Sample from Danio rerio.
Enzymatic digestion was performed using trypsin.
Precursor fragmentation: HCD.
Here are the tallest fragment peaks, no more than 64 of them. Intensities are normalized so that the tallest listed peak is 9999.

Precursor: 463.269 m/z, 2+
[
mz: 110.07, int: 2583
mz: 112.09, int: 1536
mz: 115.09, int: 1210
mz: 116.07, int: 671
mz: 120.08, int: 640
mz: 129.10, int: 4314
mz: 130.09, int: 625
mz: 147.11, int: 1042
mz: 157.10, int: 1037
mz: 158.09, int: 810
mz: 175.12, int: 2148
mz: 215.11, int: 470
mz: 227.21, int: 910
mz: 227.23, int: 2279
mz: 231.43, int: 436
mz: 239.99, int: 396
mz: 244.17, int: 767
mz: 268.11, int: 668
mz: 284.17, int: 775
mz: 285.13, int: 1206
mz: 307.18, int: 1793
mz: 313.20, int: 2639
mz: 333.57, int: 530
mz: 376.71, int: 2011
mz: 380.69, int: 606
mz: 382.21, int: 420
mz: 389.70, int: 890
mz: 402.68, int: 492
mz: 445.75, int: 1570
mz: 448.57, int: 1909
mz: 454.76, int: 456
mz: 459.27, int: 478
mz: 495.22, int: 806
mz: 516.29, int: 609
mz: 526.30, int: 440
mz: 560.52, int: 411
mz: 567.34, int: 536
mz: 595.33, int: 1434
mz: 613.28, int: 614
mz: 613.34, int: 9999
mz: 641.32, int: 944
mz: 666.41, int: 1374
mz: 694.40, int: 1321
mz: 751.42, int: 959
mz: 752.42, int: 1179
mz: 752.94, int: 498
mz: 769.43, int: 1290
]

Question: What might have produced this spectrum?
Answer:
#1 GVRPGGAVGR (99%)

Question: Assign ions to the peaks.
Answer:
mz,ion
112.09,immonium R-NH3
129.10,a2
157.10,b2
158.09,y1-NH3
175.12,y1
215.11,y2-NH3
307.18,y7 2+
313.20,b3
376.71,y8-NH3 2+
382.21,int(PGGAV)
454.76,prec-NH3 2+
459.27,y5
516.29,y6
567.34,a7
595.33,b7
613.34,y7
666.41,a8
694.40,b8
751.42,b9
752.42,y8-NH3

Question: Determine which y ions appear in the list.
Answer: y1, y5, y6 and y7.

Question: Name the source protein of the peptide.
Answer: Protoporphyrinogen oxidase (ppox, Q32LU4), residues 60 to 69.